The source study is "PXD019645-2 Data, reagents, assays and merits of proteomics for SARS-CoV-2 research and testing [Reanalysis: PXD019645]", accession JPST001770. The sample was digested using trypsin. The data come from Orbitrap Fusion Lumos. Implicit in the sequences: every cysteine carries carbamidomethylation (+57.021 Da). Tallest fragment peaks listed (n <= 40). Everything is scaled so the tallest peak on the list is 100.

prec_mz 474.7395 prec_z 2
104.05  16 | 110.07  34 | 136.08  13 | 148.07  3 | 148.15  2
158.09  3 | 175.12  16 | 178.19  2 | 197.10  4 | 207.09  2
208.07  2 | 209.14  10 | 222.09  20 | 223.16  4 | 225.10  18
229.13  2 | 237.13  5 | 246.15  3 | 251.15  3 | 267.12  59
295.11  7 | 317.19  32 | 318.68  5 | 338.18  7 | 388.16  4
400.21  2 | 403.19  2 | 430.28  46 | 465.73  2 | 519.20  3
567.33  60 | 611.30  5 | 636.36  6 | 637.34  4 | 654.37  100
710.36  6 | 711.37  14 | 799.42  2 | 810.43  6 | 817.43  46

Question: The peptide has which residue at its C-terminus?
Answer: R = arginine.

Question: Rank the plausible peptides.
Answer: MYSHIAAR [very strong]

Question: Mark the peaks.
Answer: y1 +R = 175.12, y2 +A = 246.15, y3 +A = 317.19, y4 +I = 430.28, y5 +H = 567.33, y6 +S = 654.37, y7 +Y = 817.43, b2 +MY = 295.11, b4 +SH = 519.20, y1-NH3 = 158.09, y2-NH3 = 229.13, y6-H2O = 636.36, y6-NH3 = 637.34, y6-H2O++ = 318.68, y7-H2O = 799.42, y7-H2O++ = 400.21, a2 = 267.12, precursor-H2O++ = 465.73, internal-SH-CO = 197.10, internal-SH-H2O = 207.09, internal-HI-CO = 223.16, internal-SH = 225.10, internal-HI = 251.15, internal-SHI = 338.18, internal-YSH = 388.16, imm. M = 104.05, imm. H = 110.07, imm. Y = 136.08